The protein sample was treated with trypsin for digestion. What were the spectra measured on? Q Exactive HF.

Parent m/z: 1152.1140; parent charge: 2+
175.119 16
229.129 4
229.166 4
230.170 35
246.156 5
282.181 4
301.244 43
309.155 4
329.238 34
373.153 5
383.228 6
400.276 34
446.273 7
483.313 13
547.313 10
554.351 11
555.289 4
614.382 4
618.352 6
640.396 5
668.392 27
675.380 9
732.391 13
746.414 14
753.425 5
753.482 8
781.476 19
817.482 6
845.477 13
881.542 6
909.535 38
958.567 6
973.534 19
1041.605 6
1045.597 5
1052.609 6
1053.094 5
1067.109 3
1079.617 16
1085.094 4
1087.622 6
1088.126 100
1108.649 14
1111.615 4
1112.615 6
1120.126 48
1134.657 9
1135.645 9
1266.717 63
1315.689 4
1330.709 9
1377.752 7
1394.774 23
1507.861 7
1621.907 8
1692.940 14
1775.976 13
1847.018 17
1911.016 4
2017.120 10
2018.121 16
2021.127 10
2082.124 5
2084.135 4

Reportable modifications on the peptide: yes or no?
Yes. To report: a TMT 6/10/11-plex tag on the N-terminus, oxidation on M3 and oxidation on M10.

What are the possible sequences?
[TMT6plex]-VAM[Oxidation]ANIQPQM[Oxidation]LVAGATSIAR
ID confidence: 99%

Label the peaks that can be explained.
175.119 [y1] | 246.156 [y2] | 446.273 [y4] | 675.380 [y7] | 746.414 [y8] | 958.567 [y10] | 1330.709 [y13] | 329.238 [b1] | 400.276 [b2] | 547.313 [b3] | 618.352 [b4] | 732.391 [b5] | 845.477 [b6] | 973.534 [b7] | 229.129 [y2-17] | 1041.605 [y11-64] | 1266.717 [y13-64] | 1394.774 [y14-64] | 1507.861 [y15-64] | 1621.907 [y16-64] | 1692.940 [y17-64] | 1911.016 [y19-64] | 483.313 [b3-64] | 554.351 [b4-64] | 668.392 [b5-64] | 781.476 [b6-64] | 909.535 [b7-64] | 301.244 [a1] | 817.482 [a6] | 1120.126 [parent-64^2+] | 373.153 [int. PQM[Oxidation]] | 230.170 [whole tag]

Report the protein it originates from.
Vinculin (VCL, A0A9L0RX02), residues 957 to 976.

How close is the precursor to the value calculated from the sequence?
Since the calculated m/z is 1152.1243, the error works out to -8.9 ppm.